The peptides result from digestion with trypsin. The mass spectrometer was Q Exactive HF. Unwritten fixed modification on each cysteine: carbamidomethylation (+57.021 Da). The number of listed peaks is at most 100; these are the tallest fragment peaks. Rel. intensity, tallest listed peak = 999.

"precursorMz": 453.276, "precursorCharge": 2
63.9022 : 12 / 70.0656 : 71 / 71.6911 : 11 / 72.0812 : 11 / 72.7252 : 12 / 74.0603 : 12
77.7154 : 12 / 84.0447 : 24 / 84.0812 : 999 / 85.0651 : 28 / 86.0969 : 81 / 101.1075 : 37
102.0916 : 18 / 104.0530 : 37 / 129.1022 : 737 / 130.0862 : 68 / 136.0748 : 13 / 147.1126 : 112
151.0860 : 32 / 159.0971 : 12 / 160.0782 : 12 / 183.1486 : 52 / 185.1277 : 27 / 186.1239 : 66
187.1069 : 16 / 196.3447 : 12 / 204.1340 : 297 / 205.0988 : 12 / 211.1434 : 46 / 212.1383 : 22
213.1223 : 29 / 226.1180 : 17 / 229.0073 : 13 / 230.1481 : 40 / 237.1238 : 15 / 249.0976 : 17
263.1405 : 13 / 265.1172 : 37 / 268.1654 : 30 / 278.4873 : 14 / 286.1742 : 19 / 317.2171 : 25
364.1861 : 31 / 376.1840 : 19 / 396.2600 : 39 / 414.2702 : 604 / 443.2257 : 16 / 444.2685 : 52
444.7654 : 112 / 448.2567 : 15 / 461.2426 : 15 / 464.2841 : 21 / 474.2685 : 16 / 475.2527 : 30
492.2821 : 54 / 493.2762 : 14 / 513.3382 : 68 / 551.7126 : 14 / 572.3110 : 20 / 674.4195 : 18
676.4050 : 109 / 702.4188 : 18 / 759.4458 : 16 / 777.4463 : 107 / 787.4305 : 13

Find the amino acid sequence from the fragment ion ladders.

The precursor at m/z 453.276 with charge 2+ has a neutral mass of 904.537 Da.

For the y series, read from the C-terminus and start from water plus a proton (19.018):
y1 147.1126: +128.0948 = K
y2 204.1340: +57.0214 = G
y3 317.2171: +113.0831 = L/I
y4 414.2702: +97.0531 = P
y5 513.3382: +99.0680 = V
y6 676.4050: +163.0668 = Y
y7 777.4463: +101.0413 = T
Gap from the last y ion to MH+: 128.10 = K

Take a proton (1.007) as the start and read the b series from the N-terminus:
b2 230.1481: +229.1408 = a mass that would fit K + T
b4 492.2821: +262.1340 = a mass that would fit V + Y
b6 702.4188: +210.1367 = a mass that would fit L/I + P
b7 759.4458: +57.0270 = G
(MH+ - H2O) less the final b ion: 128.09 = K

The matching sequence is KTYVPIGK, which has a calculated mass of 904.538 Da. These steps cannot tell L from I.

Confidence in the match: 99%
Matched peaks: 84.0812 [K-NH3 immonium] | 129.1022 [y1-H2O] | 414.2702 [y4] | 204.1340 [y2] | 147.1126 [y1] | 444.7654 [p-NH3++] | 676.4050 [y6] | 777.4463 [y7] | 86.0969 [L/I immonium] | 70.0656 [P immonium] | 130.0862 [y1-NH3] | 513.3382 [y5] | 186.1239 [y2-H2O] | 492.2821 [b4] | 444.2685 [p-H2O++] | 183.1486 [PI-CO internal] | 211.1434 [PI internal] | 230.1481 [b2] | 396.2600 [y4-H2O] | 101.1075 [a1] | 265.1172 [TY internal] | 364.1861 [TYV internal] | 268.1654 [PIG internal] | 475.2527 [b4-NH3] | 213.1223 [b2-NH3] | 317.2171 [y3] | 212.1383 [b2-H2O] | 464.2841 [a4] | 572.3110 [b5-NH3] | 376.1840 [b3-NH3] | 674.4195 [a6] | 702.4188 [b6] | 759.4458 [b7] | 187.1069 [y2-NH3] | 474.2685 [b4-H2O] | 237.1238 [TY-CO internal] | 136.0748 [Y immonium] | 263.1405 [YV internal] | 74.0603 [T immonium] | 72.0812 [V immonium]